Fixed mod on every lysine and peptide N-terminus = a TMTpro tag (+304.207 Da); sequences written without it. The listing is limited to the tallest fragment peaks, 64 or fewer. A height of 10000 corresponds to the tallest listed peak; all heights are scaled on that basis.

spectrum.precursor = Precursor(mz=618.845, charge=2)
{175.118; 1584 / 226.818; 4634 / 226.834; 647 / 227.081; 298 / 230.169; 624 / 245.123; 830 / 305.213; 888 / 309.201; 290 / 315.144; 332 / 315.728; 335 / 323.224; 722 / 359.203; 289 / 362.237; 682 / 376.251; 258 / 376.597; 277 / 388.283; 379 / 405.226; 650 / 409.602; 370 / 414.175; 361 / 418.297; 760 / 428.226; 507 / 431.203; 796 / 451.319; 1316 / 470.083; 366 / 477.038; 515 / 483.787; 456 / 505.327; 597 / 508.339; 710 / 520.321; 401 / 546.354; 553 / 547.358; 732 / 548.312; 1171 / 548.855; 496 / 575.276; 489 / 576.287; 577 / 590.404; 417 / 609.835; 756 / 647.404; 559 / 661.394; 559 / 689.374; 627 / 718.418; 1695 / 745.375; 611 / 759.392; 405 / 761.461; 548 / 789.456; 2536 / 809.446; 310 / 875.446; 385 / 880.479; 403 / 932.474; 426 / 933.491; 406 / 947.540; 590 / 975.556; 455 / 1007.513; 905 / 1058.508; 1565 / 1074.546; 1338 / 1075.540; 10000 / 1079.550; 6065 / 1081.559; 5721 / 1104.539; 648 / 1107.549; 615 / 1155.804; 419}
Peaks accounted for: 175.12 [y1], 576.29 [y5], 689.37 [y6], 875.45 [y7], 362.24 [b1], 548.31 [b2], 661.39 [b3], 718.42 [b4], 789.46 [b5], 975.56 [b6], 245.12 [y2-NH3], 431.20 [y3-NH3], 520.32 [a2], 761.46 [a5], 947.54 [a6], 609.84 [parent-H2O^2+], 315.14 [GAW internal], 428.23 [WIGA internal], 305.21 [intact tag]
Ranked matches: {"GWIGAWSR": 0.99}
Mods: only the fixed ones; Elemental formula: C52[13C]7H86N14[15N]2O13; Matched intensity: 25%; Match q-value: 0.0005; Source protein: Acyl-coenzyme A dehydrogenase (Bd2174, Q6ML47); Position in protein: 684-691; Species: Bdellovibrio bacteriovorus; Neutral mass: 1235.675 Da

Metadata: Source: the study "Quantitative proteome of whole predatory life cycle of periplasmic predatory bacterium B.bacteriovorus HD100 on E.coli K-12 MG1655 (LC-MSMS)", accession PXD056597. The biological material was derived from Bdellovibrio bacteriovorus HD100. Proteins were digested with trypsin. Measured on Orbitrap Fusion Lumos.